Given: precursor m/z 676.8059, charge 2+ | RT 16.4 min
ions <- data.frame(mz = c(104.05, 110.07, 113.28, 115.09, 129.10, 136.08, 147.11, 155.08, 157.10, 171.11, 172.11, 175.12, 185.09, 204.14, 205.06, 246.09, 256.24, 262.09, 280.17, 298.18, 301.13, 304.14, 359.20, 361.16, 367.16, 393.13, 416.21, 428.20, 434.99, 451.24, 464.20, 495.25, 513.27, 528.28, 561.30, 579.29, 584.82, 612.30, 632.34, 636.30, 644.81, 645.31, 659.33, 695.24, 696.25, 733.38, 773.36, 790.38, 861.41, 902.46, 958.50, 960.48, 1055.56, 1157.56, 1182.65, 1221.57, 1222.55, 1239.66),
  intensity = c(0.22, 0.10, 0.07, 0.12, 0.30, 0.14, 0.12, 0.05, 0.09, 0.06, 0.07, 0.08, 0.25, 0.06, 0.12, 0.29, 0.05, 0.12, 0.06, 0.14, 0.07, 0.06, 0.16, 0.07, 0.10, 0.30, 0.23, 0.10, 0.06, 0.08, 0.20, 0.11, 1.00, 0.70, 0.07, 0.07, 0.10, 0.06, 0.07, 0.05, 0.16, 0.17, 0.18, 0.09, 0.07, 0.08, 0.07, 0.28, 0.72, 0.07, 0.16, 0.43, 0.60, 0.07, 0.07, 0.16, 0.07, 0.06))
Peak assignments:
147.11	y1 +K
359.20	y3 +PD
416.21	y4 +G
513.27	y5 +P
790.38	y7 +NY
861.41	y8 +A
960.48	y9 +V
205.06	b2 +M[Oxidation]G
262.09	b3 +G
393.13	b4 +M
129.10	y1-H2O
495.25	y5-H2O
773.36	y7-NH3
428.20	b5-CH4SO
644.81	precursor-CH4SO 2+
155.08	internal PG
171.11	internal VA
367.16	internal PGPD
104.05	imm. M
136.08	imm. Y
645.31	precursor-CH4SO 2+ isotope
Proposed peptide: M[Oxidation]GGMVANYPGPDK
Probability: 80%
Not ruled out: MGGM[Oxidation]VANYPGPDK, 15%
The doubt is over which residue is modified.

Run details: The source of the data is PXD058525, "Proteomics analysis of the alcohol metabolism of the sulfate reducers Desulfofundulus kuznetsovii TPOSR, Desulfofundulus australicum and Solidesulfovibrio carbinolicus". Conditions of this sample: material: cells; genotype: wild type; treatment: electron donor: methanol; dose: 20 mM; medium: sulfate basal medium with cobalt and vitamin B12; time: mid-exponential phase. Peptides were produced with trypsin as the protease. Instrument: Orbitrap Exploris 480, HCD.